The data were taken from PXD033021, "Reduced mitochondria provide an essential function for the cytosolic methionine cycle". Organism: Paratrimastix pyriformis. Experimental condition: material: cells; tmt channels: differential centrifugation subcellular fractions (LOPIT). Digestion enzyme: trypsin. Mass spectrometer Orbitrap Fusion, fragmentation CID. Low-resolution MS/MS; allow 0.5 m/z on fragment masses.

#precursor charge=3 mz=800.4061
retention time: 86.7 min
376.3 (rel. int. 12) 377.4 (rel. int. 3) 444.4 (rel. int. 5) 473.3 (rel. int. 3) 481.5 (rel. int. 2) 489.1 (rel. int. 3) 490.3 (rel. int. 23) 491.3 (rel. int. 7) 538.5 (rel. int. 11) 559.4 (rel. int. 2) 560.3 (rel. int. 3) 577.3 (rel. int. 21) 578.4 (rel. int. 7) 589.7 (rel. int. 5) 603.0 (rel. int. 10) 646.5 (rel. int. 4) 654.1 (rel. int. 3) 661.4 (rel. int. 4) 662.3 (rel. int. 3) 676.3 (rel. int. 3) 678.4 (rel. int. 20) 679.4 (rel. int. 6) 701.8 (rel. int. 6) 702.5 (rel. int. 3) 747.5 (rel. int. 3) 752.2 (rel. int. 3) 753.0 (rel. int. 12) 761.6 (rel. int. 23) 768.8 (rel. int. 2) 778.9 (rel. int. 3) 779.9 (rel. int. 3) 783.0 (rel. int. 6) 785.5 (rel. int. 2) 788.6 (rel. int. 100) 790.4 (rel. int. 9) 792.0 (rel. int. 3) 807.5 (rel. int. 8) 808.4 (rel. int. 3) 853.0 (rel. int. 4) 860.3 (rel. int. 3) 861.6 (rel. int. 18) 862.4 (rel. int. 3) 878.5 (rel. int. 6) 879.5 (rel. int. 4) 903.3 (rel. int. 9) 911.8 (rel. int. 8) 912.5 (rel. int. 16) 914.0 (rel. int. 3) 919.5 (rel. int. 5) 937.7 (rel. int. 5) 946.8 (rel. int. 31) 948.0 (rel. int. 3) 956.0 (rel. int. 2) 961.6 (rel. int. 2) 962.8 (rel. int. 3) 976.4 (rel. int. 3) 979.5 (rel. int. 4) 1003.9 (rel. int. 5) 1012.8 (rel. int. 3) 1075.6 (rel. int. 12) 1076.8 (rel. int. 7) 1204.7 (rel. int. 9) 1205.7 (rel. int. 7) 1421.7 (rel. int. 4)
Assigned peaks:
* 376.3 = y1
* 490.3 = y2
* 577.3 = y3
* 678.4 = y4
* 807.5 = y5
* 878.5 = y6
* 979.5 = y7
* 444.4 = b2
* 676.3 = b4
* 919.5 = b6
* 976.4 = b7
* 1075.6 = b8
* 538.5 = b8²⁺
* 1204.7 = b9
* 603.0 = b9²⁺
* 646.5 = b10²⁺
* 761.6 = b12²⁺
* 861.6 = b14²⁺
* 911.8 = b15²⁺
* 473.3 = y2-NH3
* 559.4 = y3-H2O
* 560.3 = y3-NH3
* 661.4 = y4-NH3
* 790.4 = y5-NH3
* 961.6 = y7-H2O
* 701.8 = b11-H2O²⁺
* 946.8 = b16-H2O²⁺
* 903.3 = b15-H2O²⁺ or b15-NH3²⁺
* 377.4 = y1+i
* 491.3 = y2+i
* 578.4 = y3+i
* 679.4 = y4+i
* 808.4 = y5+i
* 1076.8 = b8+i
* 1205.7 = b9+i
Top candidate: [+229.1629]-TITMQDGVESETAETSNK[+229.1629]
Match confidence: near certain
Modified residues: a TMT 6/10/11-plex tag on the N-terminus and a TMT 6/10/11-plex tag on K18
Chemical formula: C93[13C]8H169N23[15N]2O39S
Calculated monoisotopic mass: 2398.1939 Da
Precursor mass error: +1.1 ppm
Intensity explained: 59%
Bonds covered: 14 of 17
From protein: DNA-directed RNA polymerase subunit beta (PAPYR_7509, A0ABQ8UHD9)
Position in protein: 131-148
Taxon: Paratrimastix pyriformis